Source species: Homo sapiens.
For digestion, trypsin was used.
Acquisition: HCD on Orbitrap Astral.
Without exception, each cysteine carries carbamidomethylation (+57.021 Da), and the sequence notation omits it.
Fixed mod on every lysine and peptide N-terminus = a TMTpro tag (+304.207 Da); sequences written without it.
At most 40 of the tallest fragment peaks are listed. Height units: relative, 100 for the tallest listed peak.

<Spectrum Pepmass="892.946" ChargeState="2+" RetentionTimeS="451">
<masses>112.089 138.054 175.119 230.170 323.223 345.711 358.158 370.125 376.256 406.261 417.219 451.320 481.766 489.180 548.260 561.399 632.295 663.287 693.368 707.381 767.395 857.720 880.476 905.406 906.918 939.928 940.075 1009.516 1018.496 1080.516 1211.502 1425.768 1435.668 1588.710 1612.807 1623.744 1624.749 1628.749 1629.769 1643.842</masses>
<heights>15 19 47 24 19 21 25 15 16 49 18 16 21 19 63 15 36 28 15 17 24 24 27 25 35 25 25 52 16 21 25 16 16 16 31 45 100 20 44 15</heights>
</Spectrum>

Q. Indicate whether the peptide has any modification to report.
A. No.

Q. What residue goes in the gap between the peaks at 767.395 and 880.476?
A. A residue mass of 113.084, that of leucine or isoleucine (L/I), matches the observed gap of 113.081.

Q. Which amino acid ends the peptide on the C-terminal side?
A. R (arginine).

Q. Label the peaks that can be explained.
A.
| m/z | ion |
|---|---|
| 175.119 | y1 +R |
| 417.219 | y3 +NQ |
| 548.260 | y4 +M |
| 663.287 | y5 +D |
| 905.406 | y7 +EI |
| 1018.496 | y8 +L |
| 406.261 | b1 +T |
| 767.395 | b4 +MTE |
| 880.476 | b5 +L |
| 1009.516 | b6 +E |
| 358.158 | EID internal |

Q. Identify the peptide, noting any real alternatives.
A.
1) TMTELEIDMNQR (confident)

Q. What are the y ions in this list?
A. y1, y3, y4, y5, y7 and y8.

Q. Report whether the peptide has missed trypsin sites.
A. No site was missed.